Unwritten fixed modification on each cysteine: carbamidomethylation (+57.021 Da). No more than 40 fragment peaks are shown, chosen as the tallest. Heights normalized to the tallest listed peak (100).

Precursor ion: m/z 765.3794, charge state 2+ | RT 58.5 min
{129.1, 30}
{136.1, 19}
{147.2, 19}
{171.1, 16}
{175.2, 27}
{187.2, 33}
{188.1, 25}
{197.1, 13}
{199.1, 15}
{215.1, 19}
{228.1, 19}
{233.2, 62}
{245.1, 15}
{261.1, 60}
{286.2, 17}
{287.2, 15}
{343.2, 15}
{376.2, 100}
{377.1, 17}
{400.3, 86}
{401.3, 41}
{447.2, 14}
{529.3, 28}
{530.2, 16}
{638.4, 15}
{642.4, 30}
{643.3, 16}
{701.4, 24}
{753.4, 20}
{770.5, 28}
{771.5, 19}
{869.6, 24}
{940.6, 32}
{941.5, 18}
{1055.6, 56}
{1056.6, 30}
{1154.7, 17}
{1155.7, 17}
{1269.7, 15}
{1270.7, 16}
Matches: {"MEDVDAVQLEGPVK": 0.99}
PTMs: none; Formula: C65H108N16O24S; Monoisotopic mass: 1528.7443 Da; Order not fixed by the main ion series: M1-E2, P12-V13
Identified fragments: {"b3": 376.2, "y4": 400.3, "a2": 233.2, "b2": 261.1, "y10": 1055.6, "y9": 940.6, "y6": 642.4, "y10 iso1": 1056.6, "y1-H2O": 129.1, "y5": 529.3, "y7": 770.5, "y8": 869.6, "y7-NH3": 753.4, "y1": 147.2, "y2-H2O": 228.1, "y9 iso1": 941.5, "y11": 1154.7, "b3 iso1": 377.1, "y3": 343.2, "y12": 1269.7, "a4": 447.2}

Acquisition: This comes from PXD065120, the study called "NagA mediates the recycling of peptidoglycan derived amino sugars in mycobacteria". Source species: Mycolicibacterium smegmatis. Experimental condition: material: whole cells; medium: Middlebrook 7H9; time: mid-exponential phase (OD600 0.8); genotype: wild type. enzyme=trypsin. The peptides were measured on Orbitrap Fusion. Low-resolution MS/MS; allow 0.5 m/z on fragment masses.